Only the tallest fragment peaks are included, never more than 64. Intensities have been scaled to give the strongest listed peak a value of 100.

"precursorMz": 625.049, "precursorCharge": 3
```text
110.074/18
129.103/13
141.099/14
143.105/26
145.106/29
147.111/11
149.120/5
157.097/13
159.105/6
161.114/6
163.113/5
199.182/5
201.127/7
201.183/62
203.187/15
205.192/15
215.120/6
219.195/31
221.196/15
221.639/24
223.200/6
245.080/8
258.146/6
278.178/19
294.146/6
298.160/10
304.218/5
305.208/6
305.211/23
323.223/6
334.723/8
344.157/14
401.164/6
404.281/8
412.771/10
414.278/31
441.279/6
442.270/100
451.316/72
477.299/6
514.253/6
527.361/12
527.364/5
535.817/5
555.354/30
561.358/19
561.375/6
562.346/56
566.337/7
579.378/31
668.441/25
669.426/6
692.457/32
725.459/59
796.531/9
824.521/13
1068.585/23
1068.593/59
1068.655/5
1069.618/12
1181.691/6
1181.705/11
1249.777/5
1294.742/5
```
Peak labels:
| m/z | ion |
|---|---|
| 110.074 | Imm-H |
| 129.103 | int. GV-CO |
| 157.097 | int. GV |
| 221.639 | b1^2 |
| 278.178 | b2^2 |
| 305.211 | whole tag |
| 334.723 | b3^2 |
| 401.164 | int. GVED |
| 412.771 | b5^2 |
| 414.278 | a1 |
| 442.270 | b1 |
| 451.316 | y1 |
| 477.299 | b6^2 |
| 527.361 | a2 |
| 555.354 | b2 |
| 562.346 | y2-NH3 |
| 566.337 | y7-NH3^2 |
| 579.378 | y2 |
| 668.441 | b3 |
| 692.457 | y3 |
| 725.459 | b4 |
| 796.531 | a5 |
| 824.521 | b5 |
| 1068.593 | b7 |
| 1181.691 | b8 |
| 1294.742 | b9 |
Peptide candidates:
1. [iTRAQ8plex]-HLLGVEDLLQK[iTRAQ8plex] 99%
Modifications: an iTRAQ 8-plex tag on the N-terminus and an iTRAQ 8-plex tag on K11
Share of listed intensity explained: 61%
Cleavages seen: 10 of 10
Protein: Spectrin beta chain, non-erythrocytic 1 (SPTBN1, Q01082)
Position in protein: 559-569
Organism: Homo sapiens

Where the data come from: Taxonomy: Homo sapiens. The sample: strain: Calu-3; material: cells. Digestion enzyme: trypsin. Mass spectrometer used: TripleTOF 5600.